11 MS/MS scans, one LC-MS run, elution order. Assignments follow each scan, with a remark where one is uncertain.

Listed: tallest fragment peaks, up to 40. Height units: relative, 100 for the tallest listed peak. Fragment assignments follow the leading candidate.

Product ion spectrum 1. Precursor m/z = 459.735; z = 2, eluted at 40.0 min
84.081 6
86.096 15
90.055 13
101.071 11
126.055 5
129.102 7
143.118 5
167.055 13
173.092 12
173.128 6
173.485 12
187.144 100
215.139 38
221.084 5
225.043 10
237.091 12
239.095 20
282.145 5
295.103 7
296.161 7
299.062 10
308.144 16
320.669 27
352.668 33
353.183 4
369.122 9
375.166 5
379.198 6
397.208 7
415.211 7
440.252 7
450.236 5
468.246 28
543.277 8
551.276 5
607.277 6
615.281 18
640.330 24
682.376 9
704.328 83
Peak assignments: y1 at 90.06, y2 at 237.09, y6 at 607.28, y7 at 704.33, b2 at 215.14, b7 at 682.38, y2-CH4SO at 173.09, y6-CH4SO at 543.28, y7-CH4SO at 640.33, a2 at 187.14, internal PPT at 296.16, internal PPTT at 397.21, internal PPTTA at 468.25, internal PPTTAM(+15.99) at 615.28, Imm-L/I at 86.10
Top hit: TLPPTTAM(+15.99)A
Confidence in the match: medium

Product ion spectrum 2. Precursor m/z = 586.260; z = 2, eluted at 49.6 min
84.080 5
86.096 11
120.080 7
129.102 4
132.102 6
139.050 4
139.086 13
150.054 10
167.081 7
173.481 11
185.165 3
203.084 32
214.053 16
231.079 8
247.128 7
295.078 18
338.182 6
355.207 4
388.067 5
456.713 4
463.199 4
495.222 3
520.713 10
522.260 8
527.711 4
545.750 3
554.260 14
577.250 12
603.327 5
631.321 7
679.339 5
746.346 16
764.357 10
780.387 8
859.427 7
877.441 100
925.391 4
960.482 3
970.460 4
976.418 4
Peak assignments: nothing assigned
Top hit: unknown

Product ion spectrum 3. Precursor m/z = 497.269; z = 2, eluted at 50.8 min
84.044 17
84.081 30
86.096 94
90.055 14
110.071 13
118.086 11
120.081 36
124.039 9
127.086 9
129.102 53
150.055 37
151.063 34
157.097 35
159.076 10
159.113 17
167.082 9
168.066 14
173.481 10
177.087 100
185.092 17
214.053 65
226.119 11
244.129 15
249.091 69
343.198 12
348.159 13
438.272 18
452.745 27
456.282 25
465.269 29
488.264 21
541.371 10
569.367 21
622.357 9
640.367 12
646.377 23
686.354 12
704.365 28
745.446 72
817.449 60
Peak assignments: y1 at 90.06, y2 at 177.09, y6 at 646.38, b2 at 185.09, b3 at 348.16, b6 at 704.37, b7 at 817.45, b8^2 at 452.75, y2-H2O at 159.08, b2-H2O at 167.08, b6-H2O at 686.35, a2 at 157.10, parent-H2O^2 at 488.26, internal DK at 244.13, Imm-K-NH3 at 84.08, Imm-L/I at 86.10
Top hit: PSYDKLLSA
Confidence in the match: medium
Could also be: LSM(+15.99)LKDISA, very low
Different peptides fit this precursor.

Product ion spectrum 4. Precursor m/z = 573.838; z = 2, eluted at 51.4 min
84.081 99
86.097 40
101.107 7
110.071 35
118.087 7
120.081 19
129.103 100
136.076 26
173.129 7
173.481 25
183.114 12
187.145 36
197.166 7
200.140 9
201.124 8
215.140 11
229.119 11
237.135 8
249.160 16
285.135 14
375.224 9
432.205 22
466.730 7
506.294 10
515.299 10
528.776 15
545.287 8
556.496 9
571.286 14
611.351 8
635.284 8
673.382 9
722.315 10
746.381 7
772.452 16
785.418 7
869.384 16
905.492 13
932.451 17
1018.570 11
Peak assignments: y1 at 118.09, y3 at 375.22, y5 at 611.35, y7 at 905.49, y8 at 1018.57, b5 at 673.38, b6 at 772.45, b8^2 at 515.30, y2-H2O at 229.12, b8-H2O^2 at 506.29, a1 at 101.11, internal FFH at 432.21, internal LFFH at 545.29, Imm-K-NH3 at 84.08, Imm-L/I at 86.10, Imm-H at 110.07, Imm-F at 120.08
Top hit: KLFFHVKEV
Confidence in the match: high
PTMs: none
Elemental formula: C57H87N13O12
Calculated mass: 1145.6597 Da

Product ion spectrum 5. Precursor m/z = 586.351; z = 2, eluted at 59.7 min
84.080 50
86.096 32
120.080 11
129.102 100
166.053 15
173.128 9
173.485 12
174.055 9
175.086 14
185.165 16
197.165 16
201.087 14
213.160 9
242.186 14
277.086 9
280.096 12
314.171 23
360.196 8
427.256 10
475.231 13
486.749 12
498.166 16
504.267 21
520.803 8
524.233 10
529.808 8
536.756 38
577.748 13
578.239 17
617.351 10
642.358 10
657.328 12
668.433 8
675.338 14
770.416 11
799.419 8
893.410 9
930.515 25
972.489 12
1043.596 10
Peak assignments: y4 at 504.27, y5 at 617.35, y8 at 930.52, y9 at 1043.60, b2 at 242.19, b6 at 668.43, b9^2 at 520.80, Imm-K-NH3 at 84.08, Imm-L/I at 86.10
Top hit: KIAEIIKEDL
Confidence in the match: fairly high
PTMs: none
Elemental formula: C53H94N12O17
Calculated mass: 1170.6860 Da

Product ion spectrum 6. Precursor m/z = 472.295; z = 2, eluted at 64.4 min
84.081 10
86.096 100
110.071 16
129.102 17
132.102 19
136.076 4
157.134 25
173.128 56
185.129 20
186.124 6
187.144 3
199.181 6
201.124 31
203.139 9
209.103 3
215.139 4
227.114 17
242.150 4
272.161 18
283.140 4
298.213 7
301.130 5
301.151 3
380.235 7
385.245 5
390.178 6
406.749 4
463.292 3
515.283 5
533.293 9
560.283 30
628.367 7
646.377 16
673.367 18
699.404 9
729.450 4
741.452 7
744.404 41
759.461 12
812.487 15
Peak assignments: y1 at 132.10, y5 at 533.29, y6 at 646.38, y7 at 759.46, y7^2 at 380.24, b2 at 185.13, b3 at 298.21, b8 at 812.49, b8^2 at 406.75, y2-H2O at 215.14, y4-NH3^2 at 201.12, y5-H2O at 515.28, y6-H2O at 628.37, y7-H2O at 741.45, a2 at 157.13, parent-H2O^2 at 463.29, internal GK at 186.12, internal DGK at 301.15, Imm-K-NH3 at 84.08, Imm-L/I at 86.10
Top hit: ALIIDGKTL
Confidence in the match: fairly high
PTMs: none
Elemental formula: C43H78N10O13
Calculated mass: 942.5750 Da
Another precursor seems to contribute: SLAIGLYHA (2+, m/z 472.76): y2 at 227.11, b3 at 272.16, b4 at 385.25, y3 at 390.18, y5 at 560.28, y6 at 673.37, y7 at 744.40

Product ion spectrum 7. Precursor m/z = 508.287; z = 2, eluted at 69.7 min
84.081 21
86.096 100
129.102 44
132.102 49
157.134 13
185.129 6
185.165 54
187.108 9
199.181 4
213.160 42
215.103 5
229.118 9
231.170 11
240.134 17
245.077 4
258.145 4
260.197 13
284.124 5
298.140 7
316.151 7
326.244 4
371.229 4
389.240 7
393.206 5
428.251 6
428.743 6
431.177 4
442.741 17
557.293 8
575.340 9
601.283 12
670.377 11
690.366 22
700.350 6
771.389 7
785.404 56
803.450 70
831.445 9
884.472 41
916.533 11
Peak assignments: y1 at 132.10, y2 at 231.17, y7 at 831.45, b2 at 185.13, b4 at 428.25, b5 at 557.29, b6 at 670.38, b7 at 785.40, b7^2 at 393.21, b8 at 884.47, b8^2 at 442.74, a2 at 157.13, internal DV-CO at 187.11, internal DV at 215.10, internal ID at 229.12, internal DE at 245.08, Imm-K-NH3 at 84.08, Imm-L/I at 86.10
Top hit: ALKDEIDVL
Confidence in the match: fairly high
PTMs: none
Elemental formula: C45H78N10O16
Calculated mass: 1014.5597 Da
Another precursor seems to contribute: VLLDSVEKL (2+, m/z 508.31): b2 at 213.16, y2 at 260.20, b3 at 326.24, y3 at 389.24, y5 at 575.34, y6 at 690.37, y7 at 803.45, y8 at 916.53

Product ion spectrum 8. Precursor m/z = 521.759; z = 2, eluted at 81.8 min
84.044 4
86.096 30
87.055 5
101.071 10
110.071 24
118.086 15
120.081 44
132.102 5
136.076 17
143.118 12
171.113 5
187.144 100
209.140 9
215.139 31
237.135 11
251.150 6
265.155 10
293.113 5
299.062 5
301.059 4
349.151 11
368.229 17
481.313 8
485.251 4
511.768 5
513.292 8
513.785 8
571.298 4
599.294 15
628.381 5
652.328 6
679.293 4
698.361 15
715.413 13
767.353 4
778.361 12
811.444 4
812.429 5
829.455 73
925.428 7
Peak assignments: y1 at 118.09, y2 at 265.16, b2 at 171.11, b6 at 679.29, b7 at 778.36, b8 at 925.43, a2 at 143.12, Imm-E-H2O at 84.04, Imm-F at 120.08, Imm-Y at 136.08
Top hit: AVYETDVFV
Confidence in the match: medium
Another precursor seems to contribute: TLNSFIHVL (2+, m/z 522.30): y1 at 132.10, b2 at 215.14, y3 at 368.23, y4 at 481.31, y5 at 628.38, y6 at 715.41, y7 at 829.46

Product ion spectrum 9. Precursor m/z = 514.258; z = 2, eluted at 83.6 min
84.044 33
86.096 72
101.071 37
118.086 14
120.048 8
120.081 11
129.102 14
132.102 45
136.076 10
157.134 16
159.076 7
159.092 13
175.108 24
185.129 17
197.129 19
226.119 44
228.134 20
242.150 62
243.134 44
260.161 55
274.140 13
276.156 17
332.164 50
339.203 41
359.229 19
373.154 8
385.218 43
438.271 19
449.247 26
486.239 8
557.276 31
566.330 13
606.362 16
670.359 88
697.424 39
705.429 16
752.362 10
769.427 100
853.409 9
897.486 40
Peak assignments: y1 at 118.09, y2 at 175.11, y3 at 276.16, b2 at 228.13, b6 at 752.36, b7 at 853.41, a1 at 101.07, Imm-Q-NH3 at 84.04, Imm-F at 120.08, Imm-Y at 136.08
Top hit: QVFDYVTGV
Confidence in the match: low

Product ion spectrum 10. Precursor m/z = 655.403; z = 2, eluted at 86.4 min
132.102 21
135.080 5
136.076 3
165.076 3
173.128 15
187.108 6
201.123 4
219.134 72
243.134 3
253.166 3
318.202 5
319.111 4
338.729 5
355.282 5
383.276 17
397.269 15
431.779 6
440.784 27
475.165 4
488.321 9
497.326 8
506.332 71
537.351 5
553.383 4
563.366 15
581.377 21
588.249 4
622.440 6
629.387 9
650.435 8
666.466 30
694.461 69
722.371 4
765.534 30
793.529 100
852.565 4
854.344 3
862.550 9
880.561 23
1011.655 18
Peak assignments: nothing assigned
Top hit: no reliable match

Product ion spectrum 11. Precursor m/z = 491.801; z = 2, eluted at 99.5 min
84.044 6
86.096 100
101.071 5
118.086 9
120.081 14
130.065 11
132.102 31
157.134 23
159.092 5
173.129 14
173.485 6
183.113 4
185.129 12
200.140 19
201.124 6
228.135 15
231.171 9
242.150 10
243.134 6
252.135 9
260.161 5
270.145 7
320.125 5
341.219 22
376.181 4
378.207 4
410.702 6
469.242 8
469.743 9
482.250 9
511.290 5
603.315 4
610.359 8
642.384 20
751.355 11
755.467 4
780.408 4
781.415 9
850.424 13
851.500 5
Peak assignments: y1 at 132.10, y2 at 260.16, y6 at 642.38, y7 at 755.47, b2 at 228.14, b3 at 341.22, b6 at 610.36, b8 at 851.50, y2-H2O at 242.15, y2-NH3 at 243.13, a2 at 200.14, internal PAT-H2O at 252.14, internal PAT at 270.15, internal PATLQ at 511.29, Imm-Q-NH3 at 84.04, Imm-L/I at 86.10, Imm-Q at 101.07
Top hit: NLLPATLQL
Confidence in the match: fairly high
PTMs: none
Elemental formula: C45H79N11O13
Calculated mass: 981.5859 Da

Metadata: The biological source of the sample is Homo sapiens. The sample: run type: fraction series; strain: SK-N-MC expressing HLA-A*02:01; material: cells; health: Ewing sarcoma; treatment: interferon gamma; dose: 100 IU/mL; time: 24 h; extract: HLA class I peptides (bb7.2 immunoprecipitation); fraction: 2. Digestion: none; peptides measured without protease treatment. Setup: Orbitrap Fusion, HCD.